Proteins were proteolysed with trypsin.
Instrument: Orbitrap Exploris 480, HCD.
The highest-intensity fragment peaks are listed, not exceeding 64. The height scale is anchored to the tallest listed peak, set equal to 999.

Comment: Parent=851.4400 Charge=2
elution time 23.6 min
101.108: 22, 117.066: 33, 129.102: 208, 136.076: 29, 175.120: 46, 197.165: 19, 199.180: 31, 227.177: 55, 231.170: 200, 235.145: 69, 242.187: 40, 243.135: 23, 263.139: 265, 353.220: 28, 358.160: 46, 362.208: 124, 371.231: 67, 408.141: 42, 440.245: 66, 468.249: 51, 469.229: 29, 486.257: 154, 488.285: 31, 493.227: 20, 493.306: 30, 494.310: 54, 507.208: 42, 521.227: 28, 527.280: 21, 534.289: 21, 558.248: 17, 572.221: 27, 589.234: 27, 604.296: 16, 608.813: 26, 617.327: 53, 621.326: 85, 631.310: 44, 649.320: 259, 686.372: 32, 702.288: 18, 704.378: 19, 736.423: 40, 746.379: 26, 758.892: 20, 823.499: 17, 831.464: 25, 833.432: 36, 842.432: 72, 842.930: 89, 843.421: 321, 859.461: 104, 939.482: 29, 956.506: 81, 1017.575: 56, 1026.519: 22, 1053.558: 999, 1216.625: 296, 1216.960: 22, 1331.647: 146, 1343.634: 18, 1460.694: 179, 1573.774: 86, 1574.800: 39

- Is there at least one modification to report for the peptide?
  No, nothing to report.

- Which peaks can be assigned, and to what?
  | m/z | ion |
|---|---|
| 175.12 | y(1) +R |
| 488.29 | y(4) +ELA |
| 617.33 | y(5) +E |
| 843.42 | y(7) +PE |
| 1053.56 | y(9) +PL |
| 527.28 | y(9)²⁺ |
| 1216.63 | y(10) +Y |
| 608.81 | y(10)²⁺ |
| 1331.65 | y(11) +D |
| 1460.69 | y(12) +E |
| 1573.77 | y(13) +L |
| 242.19 | b(2) +KL |
| 371.23 | b(3) +E |
| 486.26 | b(4) +D |
| 649.32 | b(5) +Y |
| 746.38 | b(6) +P |
| 859.46 | b(7) +L |
| 956.51 | b(8) +P |
| 1343.63 | b(11) +EEE |
| 353.22 | b(3)-H2O |
| 468.25 | b(4)-H2O |
| 469.23 | b(4)-NH3 |
| 631.31 | b(5)-H2O |
| 939.48 | b(8)-NH3 |
| 101.11 | a(1) |
| 621.33 | a(5) |
| 831.46 | a(7) |
| 842.43 | p-H2O²⁺ |
| 842.93 | p-NH3²⁺ |
| 243.14 | int LE |
| 358.16 | int LED |
| 408.14 | int EDY |
| 521.23 | int LEDY |
| 136.08 | imm Y |

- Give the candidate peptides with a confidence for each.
  KLEDYPLPEEELAR
Estimated confidence: 0.99
Alternative assignments: nothing close

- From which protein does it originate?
  Tryptophan synthase beta chain (trpB, A0A1M5CKD4, Desulfofundulus australicus), residues 430 to 443 (not unique: other genes encoding it, 1).

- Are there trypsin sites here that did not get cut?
  1 found, after K1.